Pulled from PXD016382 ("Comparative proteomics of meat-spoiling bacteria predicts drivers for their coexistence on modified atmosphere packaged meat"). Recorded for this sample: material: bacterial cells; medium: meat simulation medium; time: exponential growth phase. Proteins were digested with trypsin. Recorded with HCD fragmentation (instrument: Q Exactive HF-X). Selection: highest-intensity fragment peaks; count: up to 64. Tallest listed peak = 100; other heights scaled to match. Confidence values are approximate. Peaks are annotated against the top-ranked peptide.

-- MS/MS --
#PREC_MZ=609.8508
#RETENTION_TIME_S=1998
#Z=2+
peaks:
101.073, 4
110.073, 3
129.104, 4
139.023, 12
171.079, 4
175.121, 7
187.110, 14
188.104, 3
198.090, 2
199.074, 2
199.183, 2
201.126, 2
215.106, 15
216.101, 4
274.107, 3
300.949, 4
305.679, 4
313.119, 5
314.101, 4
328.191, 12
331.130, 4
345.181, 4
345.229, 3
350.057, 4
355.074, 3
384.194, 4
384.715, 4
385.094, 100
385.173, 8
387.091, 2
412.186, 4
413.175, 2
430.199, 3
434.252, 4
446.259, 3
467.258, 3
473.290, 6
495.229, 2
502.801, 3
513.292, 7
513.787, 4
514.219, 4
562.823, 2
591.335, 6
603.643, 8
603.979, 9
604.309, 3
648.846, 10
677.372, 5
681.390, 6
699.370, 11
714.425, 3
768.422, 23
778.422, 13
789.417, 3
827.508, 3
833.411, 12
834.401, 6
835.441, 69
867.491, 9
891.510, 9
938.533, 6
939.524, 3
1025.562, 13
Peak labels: 677.372 is y6 | 778.422 is y7 | 891.510 is y8 | 446.259 is y8^2 | 502.801 is y9^2 | 215.106 is b2 | 328.191 is b3 | 129.104 is y1-18 | 714.425 is y7-64 | 827.508 is y8-64 | 187.110 is a2
Ranked matches:
1. DVILTSAM[Oxidation]KPK (90%)
PTMs: oxidation on M8; Formula: C53H95N13O17S; Precursor mass error: +14.8 ppm; Intensity explained: 16%; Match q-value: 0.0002; Source protein: Ribosome biogenesis GTPase YqeH (yqeH, A0AAW9JXT8)